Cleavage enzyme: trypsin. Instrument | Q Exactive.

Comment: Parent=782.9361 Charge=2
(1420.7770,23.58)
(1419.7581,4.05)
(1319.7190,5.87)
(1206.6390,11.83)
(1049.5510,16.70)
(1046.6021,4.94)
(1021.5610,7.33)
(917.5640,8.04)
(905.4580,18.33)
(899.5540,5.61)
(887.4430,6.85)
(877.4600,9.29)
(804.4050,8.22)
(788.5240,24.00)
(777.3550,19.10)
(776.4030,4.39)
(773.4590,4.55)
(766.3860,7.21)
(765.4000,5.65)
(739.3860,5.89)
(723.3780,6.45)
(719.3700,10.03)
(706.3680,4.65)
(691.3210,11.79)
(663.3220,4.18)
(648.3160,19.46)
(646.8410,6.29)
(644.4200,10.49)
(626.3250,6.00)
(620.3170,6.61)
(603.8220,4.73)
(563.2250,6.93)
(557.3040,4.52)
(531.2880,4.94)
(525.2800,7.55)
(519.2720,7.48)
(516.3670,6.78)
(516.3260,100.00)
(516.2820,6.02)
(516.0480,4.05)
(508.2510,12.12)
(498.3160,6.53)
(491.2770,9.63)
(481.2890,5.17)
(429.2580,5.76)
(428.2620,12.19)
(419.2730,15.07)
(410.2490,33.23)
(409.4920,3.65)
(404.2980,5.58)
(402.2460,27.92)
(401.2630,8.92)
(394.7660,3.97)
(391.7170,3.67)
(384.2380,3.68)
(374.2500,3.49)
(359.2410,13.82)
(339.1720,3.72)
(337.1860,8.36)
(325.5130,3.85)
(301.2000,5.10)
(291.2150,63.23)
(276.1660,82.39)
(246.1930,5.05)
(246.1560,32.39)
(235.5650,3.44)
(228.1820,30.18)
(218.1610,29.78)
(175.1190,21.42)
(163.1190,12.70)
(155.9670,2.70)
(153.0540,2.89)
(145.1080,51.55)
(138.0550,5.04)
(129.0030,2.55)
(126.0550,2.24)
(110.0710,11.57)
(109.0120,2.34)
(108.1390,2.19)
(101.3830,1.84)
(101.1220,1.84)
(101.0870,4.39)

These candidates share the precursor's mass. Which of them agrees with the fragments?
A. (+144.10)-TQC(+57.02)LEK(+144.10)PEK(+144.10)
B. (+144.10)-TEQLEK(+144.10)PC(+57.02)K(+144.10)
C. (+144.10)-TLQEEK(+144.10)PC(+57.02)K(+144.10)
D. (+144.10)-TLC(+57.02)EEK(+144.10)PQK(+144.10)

D, that is, (+144.10)-TLC(+57.02)EEK(+144.10)PQK(+144.10). Matching the b and y ions to the spectrum gives 4 for A, 3 for B, 6 for C and 17 for D.

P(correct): 99%
Assigned peaks:
mz,ion
291.22,y1
419.27,y2
516.33,y3
788.52,y4
394.77,y4^2+
917.56,y5
1046.60,y6
1206.64,y7
603.82,y7^2+
1319.72,y8
246.16,b1
359.24,b2
519.27,b3
648.32,b4
777.36,b5
1049.55,b6
525.28,b6^2+
401.26,y2-18
402.25,y2-17
498.32,y3-18
899.55,y5-18
218.16,a1
491.28,a3
620.32,a4
1021.56,a6
531.29,internal EEK(+144.10)
691.32,internal C(+57.02)EEK(+144.10)
145.11,whole tag